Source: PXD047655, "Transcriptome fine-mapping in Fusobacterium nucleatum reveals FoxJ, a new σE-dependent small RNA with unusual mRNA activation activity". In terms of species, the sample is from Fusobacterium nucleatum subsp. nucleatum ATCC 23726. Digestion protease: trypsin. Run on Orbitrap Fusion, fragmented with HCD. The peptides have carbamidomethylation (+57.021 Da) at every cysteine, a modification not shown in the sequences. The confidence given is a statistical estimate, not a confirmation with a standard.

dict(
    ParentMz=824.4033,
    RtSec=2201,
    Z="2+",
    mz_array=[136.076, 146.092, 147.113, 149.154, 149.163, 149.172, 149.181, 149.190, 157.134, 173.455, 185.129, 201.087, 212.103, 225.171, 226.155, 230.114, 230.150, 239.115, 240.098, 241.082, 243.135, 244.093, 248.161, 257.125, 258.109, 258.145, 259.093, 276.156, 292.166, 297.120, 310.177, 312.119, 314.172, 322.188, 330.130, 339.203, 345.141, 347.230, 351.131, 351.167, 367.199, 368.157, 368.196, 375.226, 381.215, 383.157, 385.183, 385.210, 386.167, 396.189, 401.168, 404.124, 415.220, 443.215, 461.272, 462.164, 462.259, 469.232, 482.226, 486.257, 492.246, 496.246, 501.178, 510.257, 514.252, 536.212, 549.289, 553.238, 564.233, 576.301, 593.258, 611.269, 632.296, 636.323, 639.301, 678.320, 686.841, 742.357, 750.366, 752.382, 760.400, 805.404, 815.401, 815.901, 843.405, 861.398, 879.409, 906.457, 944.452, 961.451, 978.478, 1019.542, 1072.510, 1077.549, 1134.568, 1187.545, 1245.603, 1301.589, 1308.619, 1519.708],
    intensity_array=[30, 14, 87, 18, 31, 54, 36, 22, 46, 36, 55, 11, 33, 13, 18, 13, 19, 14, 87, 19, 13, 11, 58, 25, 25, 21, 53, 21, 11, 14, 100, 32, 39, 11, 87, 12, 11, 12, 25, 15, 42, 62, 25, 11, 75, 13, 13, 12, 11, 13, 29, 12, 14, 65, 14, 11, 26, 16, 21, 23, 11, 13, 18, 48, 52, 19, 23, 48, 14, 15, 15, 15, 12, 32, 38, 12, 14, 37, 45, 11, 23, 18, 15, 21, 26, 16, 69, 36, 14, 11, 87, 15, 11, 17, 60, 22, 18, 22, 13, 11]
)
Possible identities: {"KPNCEITTQDNVTK": "99%"}
Mods: only the fixed ones | Calculated mass: 1646.7934 Da | Backbone bonds with an ion: 12 of 13 | From protein: Metallo-beta-lactamase domain protein (HMPREF0397_1576, D5REE1) | Organism: Fusobacterium nucleatum | Observed mass: 1646.792 Da
Marked peaks: y1 147.11, y2 248.16, y3 347.23, y4 461.27, y5 576.30, y7 805.40, y8 906.46, y9 1019.54, y11 1308.62, y13 1519.71, b2 226.16, b6 742.36, b7 843.41, b8 944.45, b9 1072.51, b10 1187.55, b11 1301.59, y2-H2O 230.15, b3-H2O 322.19, b5-H2O 611.27, precursor-H2O^2 815.40, precursor-NH3^2 815.90
Probable second peptide in the scan: EQQQGVVENSSSVEK, charge 2, m/z 824.39; its peaks: b2 258.11, y2 276.16, y3 375.23, b3 386.17, y4 462.26, y5 549.29, y6 636.32, y7 750.37, y8 879.41, y9 978.48, y10 1077.55, y11 1134.57